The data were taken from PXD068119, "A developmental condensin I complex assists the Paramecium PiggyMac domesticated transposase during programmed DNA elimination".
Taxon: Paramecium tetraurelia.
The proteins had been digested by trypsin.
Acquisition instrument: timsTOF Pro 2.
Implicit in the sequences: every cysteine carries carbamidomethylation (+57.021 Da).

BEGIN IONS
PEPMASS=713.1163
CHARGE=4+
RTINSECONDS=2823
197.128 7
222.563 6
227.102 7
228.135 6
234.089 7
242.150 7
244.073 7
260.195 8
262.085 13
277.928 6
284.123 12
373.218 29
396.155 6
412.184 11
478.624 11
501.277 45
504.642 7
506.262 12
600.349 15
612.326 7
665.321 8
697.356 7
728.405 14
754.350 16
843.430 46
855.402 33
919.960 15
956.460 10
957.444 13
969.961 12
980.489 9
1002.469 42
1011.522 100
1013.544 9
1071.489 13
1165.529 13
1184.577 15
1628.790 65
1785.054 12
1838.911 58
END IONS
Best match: TPTEQDRKEPGFLEPLPADQVQPTR
How sure: 0.90
Formula: C124H197N35O42 | Theoretical neutral mass: 2848.4355 Da | Explained intensity: 59% | Cleavages seen: 7 of 24 | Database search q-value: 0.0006 | Taxon: Paramecium tetraurelia | Order not fixed by the main ion series: T1-E14, P15-L16, P17-A18, P23-R25
Ions assigned: y3 at 373.22 | y4 at 501.28 | y5 at 600.35 | y6 at 728.41 | y7 at 843.43 | y9 at 1011.52 | y9(2+) at 506.26 | b14 at 1628.79 | b16 at 1838.91 | b16(2+) at 919.96 | int(EP) at 227.10 | int(QV) at 228.14 | int(EPG) at 284.12 | int(PADQ) at 412.18
Probable co-eluting peptide: CTYFTGCTAFAK (2+, m/z 713.81): b2 at 262.09 | y7 at 754.35 | y8 at 855.40 | y9 at 1002.47 | y10 at 1165.53